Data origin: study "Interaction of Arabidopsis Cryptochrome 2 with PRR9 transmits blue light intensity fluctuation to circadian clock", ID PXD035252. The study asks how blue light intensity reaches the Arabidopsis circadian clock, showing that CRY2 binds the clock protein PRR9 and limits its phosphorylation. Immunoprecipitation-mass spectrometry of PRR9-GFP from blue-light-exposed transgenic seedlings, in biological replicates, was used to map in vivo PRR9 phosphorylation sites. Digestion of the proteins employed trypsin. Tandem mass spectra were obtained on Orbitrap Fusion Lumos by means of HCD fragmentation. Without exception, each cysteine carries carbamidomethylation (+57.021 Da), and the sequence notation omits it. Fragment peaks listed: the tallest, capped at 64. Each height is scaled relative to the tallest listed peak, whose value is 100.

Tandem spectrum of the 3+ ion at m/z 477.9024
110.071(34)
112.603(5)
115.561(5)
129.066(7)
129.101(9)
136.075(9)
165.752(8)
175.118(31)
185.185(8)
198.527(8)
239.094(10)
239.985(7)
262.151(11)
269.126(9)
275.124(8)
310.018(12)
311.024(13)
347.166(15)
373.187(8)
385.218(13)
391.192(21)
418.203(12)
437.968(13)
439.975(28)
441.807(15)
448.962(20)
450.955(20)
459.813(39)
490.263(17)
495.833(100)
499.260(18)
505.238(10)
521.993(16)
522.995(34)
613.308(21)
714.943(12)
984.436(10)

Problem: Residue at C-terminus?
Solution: The residue is arginine (R).

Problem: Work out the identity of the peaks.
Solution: 175.118 [y1]; 262.151 [y2]; 391.192 [y3]; 490.263 [y4]; 385.218 [b3]; 499.260 [b4]; 613.308 [b5]

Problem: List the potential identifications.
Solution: RVENNSNQVESR
Est. probability: 0.99
Also possible: none

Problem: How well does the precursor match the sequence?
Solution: Calc. m/z 477.9027, error -0.6 ppm.